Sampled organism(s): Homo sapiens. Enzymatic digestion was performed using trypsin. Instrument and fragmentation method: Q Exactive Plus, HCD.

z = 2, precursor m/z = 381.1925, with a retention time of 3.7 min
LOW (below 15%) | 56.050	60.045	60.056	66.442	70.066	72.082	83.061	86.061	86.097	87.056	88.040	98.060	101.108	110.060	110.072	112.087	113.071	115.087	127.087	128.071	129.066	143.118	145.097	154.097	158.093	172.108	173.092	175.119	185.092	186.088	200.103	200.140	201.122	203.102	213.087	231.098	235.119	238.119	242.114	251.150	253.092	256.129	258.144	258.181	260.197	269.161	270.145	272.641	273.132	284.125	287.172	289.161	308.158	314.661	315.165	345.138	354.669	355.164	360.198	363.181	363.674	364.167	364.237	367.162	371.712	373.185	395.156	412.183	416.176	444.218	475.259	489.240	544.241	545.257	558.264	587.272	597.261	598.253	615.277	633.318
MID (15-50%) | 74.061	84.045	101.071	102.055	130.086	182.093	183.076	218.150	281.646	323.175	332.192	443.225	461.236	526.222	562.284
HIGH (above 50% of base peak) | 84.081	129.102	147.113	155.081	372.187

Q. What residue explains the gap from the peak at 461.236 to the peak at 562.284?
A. The spacing comes out at 101.048. That corresponds to threonine (T), residue mass 101.048.

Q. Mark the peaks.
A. 147.11 (y1), 218.15 (y2), 332.19 (y3), 461.24 (y4), 562.28 (y5), 281.65 (y5^2), 633.32 (y6), 200.10 (b2), 544.24 (b5), 615.28 (b6), 129.10 (y1-H2O), 130.09 (y1-NH3), 200.14 (y2-H2O), 201.12 (y2-NH3), 315.17 (y3-NH3), 443.23 (y4-H2O), 545.26 (y5-NH3), 272.64 (y5-H2O^2), 273.13 (y5-NH3^2), 308.16 (y6-H2O^2), 182.09 (b2-H2O), 183.08 (b2-NH3), 284.13 (b3-NH3), 412.18 (b4-H2O), 526.22 (b5-H2O), 597.26 (b6-H2O), 598.25 (b6-NH3), 101.07 (a1), 172.11 (a2), 372.19 (p-H2O^2), 145.10 (int AT-CO), 155.08 (int AT-H2O), 158.09 (int NA-CO), 173.09 (int AT), 186.09 (int NA), 203.10 (int TE-CO), 213.09 (int TE-H2O), 231.10 (int TE), 345.14 (int TEN), 416.18 (int ATEN), 74.06 (imm. T), 84.05 (imm. E-H2O), 84.08 (imm. K-NH3), 87.06 (imm. N), 101.11 (imm. K), 102.06 (imm. E)

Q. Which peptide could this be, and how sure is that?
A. QATENAK - 99%

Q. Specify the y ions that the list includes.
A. y1, y2, y3, y4, y5 and y6.

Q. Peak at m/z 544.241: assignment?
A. Identity of m/z 544.241: b5 - the first 5 residues (QATEN), charge 1+.

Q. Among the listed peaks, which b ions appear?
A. b2, b5 and b6.

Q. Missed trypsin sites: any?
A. None.